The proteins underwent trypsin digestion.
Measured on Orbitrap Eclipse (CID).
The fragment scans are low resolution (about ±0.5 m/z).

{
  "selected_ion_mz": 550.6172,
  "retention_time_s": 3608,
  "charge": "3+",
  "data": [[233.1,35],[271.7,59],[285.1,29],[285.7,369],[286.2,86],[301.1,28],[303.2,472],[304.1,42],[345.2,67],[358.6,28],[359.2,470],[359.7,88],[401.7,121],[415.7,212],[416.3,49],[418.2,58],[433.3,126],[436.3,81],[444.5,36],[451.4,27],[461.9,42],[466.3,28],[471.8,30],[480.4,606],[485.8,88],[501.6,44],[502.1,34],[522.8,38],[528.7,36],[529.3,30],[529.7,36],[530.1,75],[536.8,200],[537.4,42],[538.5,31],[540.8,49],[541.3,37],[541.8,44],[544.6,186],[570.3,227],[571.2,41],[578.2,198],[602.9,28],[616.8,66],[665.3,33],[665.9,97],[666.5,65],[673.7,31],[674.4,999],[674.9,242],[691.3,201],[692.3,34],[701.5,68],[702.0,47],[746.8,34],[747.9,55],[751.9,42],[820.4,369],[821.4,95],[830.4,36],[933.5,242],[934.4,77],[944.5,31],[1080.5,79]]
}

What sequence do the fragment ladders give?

Precursor m/z 550.6172 at 3+ works out to 1648.830 Da neutral mass.

Series: y; read from: C-terminus; start: water plus a proton (19.018):
y2 303.2: +284.2 = tentatively F + H, or H + M(+15.99), or Q + R, order unknown
y3 418.2: +115.0 = D
y4 578.2: +160.0 = C(+57.02)
y5 691.3: +113.1 = L/I
y6 820.4: +129.1 = E
y7 933.5: +113.1 = L/I
y8 1080.5: +147.0 = F
Delta (MH+ - last y): 569.3 = tentatively H + Q, after taking off the terminal +304.21, order unknown

b ions in order from the N-terminus, measured from a proton (1.007):
b? 433.3: +432.3 = tentatively Q, or A + G, after taking off the terminal +304.21, order unknown
b? 570.3: +137.0 = H
b? 830.4: +260.1 = tentatively E + M, or F + L/I, or L/I + M(+15.99), or P + Y, order unknown

What the steps support is [432.3 Da]HFLELC[+57.0215]D[284.2 Da]; they leave the rest open. Any L could be I.

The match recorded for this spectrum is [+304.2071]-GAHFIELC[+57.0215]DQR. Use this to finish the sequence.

432.3 = [+304.2071]-GA (calculated 432.266)
284.2 = QR (calculated 284.160)
Calculated mass 1648.832 Da; observed 1648.830 Da.

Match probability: 0.99
Fragment ions:
303.2	y2 +QR
418.2	y3 +D
578.2	y4 +C[+57.0215]
691.3	y5 +L
820.4	y6 +E
933.5	y7 +I
1080.5	y8 +F
540.8	y8(2+)
433.3	b2 +[+304.2071]-GA
570.3	b3 +H
285.7	b3(2+)
359.2	b4(2+) +F
830.4	b5 +I
415.7	b5(2+)
480.4	b6(2+) +E
536.8	b7(2+) +L
616.8	b8(2+) +C[+57.0215]
674.4	b9(2+) +D
285.1	y2-H2O
401.7	y6-H2O(2+)
544.6	precursor-H2O(3+)
571.2	b3 13C
692.3	y5 13C
821.4	y6 13C
934.4	y7 13C